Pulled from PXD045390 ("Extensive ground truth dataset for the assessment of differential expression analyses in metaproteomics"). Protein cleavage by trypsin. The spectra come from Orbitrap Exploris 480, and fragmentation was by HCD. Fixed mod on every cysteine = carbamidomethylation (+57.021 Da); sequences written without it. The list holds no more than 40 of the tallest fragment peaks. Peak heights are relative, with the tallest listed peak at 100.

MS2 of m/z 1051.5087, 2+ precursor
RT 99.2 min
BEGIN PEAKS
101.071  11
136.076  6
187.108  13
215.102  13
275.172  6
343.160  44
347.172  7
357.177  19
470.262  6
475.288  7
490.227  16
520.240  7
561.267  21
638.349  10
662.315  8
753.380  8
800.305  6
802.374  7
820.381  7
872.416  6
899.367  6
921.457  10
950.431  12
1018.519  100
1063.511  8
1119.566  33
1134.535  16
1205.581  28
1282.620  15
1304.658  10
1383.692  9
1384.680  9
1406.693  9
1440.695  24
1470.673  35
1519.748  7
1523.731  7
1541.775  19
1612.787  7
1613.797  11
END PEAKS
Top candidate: DVQFATGTYTPPADYSIQK
ID confidence: confident
Elemental formula: C95H140N22O32
Calculated monoisotopic mass: 2101.0004 Da
Explained intensity: 66%
Bonds covered: 14 of 18
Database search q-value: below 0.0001
Residues whose order the peaks leave open: D1-V2, P12-A13, S16-I17, Q18-K19
Assigned peaks:
  101.071 imm. Q
  136.076 imm. Y
  187.108 a2
  215.102 b2
  275.172 y2
  343.160 b3
  347.172 internal QFA
  475.288 y4
  490.227 b4
  561.267 b5
  638.349 y5
  662.315 b6
  753.380 y6
  802.374 b8-H2O
  820.381 b8
  921.457 y8
  1018.519 y9
  1119.566 y10
  1282.620 y11
  1383.692 y12
  1440.695 y13
  1523.731 y14-H2O
  1612.787 y15
  1613.797 y15 iso1